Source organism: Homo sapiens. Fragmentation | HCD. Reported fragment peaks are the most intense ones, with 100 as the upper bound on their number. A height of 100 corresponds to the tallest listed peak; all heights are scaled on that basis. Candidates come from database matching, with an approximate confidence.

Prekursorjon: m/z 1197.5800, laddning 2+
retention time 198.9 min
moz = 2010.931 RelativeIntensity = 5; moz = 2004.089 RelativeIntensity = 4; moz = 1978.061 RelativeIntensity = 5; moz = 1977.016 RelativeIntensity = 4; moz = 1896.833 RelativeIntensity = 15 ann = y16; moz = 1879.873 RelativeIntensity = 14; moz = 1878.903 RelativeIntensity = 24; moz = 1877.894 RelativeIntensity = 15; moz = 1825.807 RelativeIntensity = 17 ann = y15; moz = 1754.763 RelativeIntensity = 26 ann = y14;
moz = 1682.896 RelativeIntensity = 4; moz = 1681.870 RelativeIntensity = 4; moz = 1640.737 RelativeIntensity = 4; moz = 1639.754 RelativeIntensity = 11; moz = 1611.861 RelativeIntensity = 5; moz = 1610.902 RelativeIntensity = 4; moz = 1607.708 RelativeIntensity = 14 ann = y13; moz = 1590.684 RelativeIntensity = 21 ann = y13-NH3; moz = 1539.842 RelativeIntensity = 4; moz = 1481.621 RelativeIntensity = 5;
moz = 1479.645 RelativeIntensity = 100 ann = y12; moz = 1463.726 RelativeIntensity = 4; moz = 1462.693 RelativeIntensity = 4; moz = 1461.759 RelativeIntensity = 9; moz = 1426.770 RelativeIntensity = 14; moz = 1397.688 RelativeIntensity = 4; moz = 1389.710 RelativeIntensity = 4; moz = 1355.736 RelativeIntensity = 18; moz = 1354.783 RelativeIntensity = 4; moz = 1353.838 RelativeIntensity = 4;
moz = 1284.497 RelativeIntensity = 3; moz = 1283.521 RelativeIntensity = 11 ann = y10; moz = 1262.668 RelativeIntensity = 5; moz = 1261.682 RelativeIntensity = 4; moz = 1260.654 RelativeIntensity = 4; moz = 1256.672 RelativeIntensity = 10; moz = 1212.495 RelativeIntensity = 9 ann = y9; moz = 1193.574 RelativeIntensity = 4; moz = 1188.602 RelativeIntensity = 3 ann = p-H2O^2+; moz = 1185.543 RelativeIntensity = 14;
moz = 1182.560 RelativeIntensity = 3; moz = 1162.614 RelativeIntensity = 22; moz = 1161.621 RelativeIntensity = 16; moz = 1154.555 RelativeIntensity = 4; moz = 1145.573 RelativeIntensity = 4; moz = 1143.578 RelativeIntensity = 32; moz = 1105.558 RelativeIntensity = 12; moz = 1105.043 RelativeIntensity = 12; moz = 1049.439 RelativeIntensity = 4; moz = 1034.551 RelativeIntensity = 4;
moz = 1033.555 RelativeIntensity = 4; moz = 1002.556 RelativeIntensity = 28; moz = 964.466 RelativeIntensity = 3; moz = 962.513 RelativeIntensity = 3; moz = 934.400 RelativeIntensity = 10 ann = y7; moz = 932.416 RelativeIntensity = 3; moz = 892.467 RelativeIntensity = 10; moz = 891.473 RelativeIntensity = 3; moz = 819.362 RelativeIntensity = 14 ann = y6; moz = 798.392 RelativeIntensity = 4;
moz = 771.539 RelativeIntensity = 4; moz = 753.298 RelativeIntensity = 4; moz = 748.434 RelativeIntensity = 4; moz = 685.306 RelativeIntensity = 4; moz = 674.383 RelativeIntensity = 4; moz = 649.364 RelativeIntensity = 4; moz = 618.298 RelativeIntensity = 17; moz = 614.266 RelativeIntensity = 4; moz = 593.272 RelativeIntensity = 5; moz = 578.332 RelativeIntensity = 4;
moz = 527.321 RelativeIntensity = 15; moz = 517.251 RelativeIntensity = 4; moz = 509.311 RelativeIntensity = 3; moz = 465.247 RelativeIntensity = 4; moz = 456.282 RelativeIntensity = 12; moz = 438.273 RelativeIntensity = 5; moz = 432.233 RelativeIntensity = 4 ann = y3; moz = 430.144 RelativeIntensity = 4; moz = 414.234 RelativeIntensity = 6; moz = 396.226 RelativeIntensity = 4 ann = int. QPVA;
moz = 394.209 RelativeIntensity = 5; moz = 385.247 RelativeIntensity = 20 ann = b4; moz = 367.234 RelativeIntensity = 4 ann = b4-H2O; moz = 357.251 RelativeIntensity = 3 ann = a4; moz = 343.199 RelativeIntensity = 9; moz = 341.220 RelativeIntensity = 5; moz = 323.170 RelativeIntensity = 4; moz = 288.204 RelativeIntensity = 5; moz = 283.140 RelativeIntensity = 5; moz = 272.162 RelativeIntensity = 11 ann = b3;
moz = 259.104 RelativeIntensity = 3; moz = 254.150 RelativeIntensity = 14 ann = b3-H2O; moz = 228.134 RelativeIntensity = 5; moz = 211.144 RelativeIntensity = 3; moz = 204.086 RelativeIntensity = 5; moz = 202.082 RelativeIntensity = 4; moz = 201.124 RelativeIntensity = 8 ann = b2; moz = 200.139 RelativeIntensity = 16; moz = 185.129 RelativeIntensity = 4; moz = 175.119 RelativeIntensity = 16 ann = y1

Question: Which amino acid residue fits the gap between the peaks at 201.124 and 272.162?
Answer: The gap comes to 71.038. The residue that fits is alanine (A), residue mass 71.037.

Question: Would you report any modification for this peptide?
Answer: No.

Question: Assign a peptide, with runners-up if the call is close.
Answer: LSAIIAAFQPVAYDDEEEAWR
How sure: 0.99
Could also be: -

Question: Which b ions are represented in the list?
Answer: b2, b3 and b4.

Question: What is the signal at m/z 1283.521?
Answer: m/z 1283.521 is due to y10, that is, the last 10 residues (AYDDEEEAWR), charge 1+.

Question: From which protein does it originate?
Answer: Protein furry homolog-like (FRYL, O94915), residues 2668 to 2688.

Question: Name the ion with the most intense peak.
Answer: m/z 1479.645, ion y12, the last 12 residues (PVAYDDEEEAWR), charge 1+.